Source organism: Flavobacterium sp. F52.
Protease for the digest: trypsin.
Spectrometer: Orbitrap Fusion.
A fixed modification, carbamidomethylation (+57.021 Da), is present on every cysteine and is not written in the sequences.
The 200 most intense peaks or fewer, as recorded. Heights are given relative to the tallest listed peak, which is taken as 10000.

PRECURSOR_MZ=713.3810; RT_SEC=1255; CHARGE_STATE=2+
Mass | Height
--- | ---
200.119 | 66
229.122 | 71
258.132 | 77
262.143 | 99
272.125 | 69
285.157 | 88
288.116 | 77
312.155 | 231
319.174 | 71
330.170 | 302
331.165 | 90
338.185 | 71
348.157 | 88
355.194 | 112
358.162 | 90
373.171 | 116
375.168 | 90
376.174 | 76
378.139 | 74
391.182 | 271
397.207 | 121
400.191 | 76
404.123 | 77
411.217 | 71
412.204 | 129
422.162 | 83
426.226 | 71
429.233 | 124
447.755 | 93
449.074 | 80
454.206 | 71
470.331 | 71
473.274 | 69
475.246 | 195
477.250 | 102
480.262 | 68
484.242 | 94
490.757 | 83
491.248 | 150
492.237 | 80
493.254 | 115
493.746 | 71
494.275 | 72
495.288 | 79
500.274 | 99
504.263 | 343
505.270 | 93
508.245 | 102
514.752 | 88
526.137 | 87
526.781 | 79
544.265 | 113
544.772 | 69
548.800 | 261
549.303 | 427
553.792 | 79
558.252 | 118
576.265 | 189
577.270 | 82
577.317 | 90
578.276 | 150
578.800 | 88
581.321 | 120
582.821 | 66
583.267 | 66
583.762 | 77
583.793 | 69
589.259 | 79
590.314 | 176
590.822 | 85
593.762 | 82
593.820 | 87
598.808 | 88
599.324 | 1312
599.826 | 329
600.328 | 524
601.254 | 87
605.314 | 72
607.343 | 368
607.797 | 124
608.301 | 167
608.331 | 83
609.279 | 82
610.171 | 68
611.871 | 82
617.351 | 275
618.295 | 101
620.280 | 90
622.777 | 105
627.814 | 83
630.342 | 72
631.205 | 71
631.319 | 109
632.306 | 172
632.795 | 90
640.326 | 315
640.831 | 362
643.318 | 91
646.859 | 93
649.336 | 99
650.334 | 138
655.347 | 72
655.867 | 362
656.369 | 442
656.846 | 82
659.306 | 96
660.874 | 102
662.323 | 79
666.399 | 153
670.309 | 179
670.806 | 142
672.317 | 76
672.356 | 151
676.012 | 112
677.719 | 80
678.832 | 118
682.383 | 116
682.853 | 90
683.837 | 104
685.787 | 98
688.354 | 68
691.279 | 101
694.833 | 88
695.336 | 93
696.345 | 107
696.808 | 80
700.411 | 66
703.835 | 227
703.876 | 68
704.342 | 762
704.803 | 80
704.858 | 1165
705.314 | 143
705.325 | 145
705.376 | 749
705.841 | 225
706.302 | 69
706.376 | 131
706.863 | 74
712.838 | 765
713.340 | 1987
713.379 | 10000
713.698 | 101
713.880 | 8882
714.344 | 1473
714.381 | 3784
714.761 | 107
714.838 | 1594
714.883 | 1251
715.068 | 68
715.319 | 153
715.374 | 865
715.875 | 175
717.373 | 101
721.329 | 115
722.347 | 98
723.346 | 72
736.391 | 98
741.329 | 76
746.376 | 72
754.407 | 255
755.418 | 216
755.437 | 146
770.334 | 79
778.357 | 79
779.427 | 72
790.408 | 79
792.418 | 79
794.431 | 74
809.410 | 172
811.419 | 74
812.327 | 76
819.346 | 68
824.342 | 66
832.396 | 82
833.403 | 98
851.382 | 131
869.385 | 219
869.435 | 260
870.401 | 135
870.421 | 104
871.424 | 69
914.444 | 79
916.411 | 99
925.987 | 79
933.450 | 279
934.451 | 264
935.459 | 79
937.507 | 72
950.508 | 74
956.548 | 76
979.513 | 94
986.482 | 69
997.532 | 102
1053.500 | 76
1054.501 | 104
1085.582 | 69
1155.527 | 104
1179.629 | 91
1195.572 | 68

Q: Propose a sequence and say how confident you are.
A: DITVKDHILEDK
P(correct): 99%

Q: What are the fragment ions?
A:
* 262.143 = y_2
* 391.182 = y_3
* 504.263 = y_4
* 617.351 = y_5
* 754.407 = y_6
* 869.435 = y_7
* 997.532 = y_8
* 548.800 = y_9^2+
* 599.324 = y_10^2+
* 655.867 = y_11^2+
* 229.122 = b_2
* 330.170 = b_3
* 429.233 = b_4
* 672.356 = b_6
* 809.410 = b_7
* 582.821 = b_10^2+
* 640.326 = b_11^2+
* 373.171 = y_3-H2O
* 736.391 = y_6-H2O
* 979.513 = y_8-H2O
* 490.757 = y_8-NH3^2+
* 1179.629 = y_10-H2O
* 590.314 = y_10-H2O^2+
* 646.859 = y_11-H2O^2+
* 312.155 = b_3-H2O
* 411.217 = b_4-H2O
* 631.319 = b_11-H2O^2+
* 704.858 = prec-NH3^2+
* 713.379 = prec^2+
* 358.162 = internal-LED
* 494.275 = internal-KDHI
* 505.270 = y_4 13C
* 599.826 = y_10^2+ 13C
* 640.831 = b_11^2+ 13C
* 656.369 = y_11^2+ 13C
* 713.880 = prec^2+ 13C
* 714.381 = prec^2+ 13C2
* 714.883 = prec^2+ 13C3

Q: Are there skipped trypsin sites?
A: 1 missed, following K5.

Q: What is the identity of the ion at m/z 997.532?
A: The peak at m/z 997.532 is the ion y_8, which here means the last 8 residues (KDHILEDK), charge 1+.

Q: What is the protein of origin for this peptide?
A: Argininosuccinate lyase (argH, A0AAC9D488, Flavobacterium anhuiense), residues 348 to 359.

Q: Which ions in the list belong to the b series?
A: b2, b3, b4, b6, b7, b10 and b11.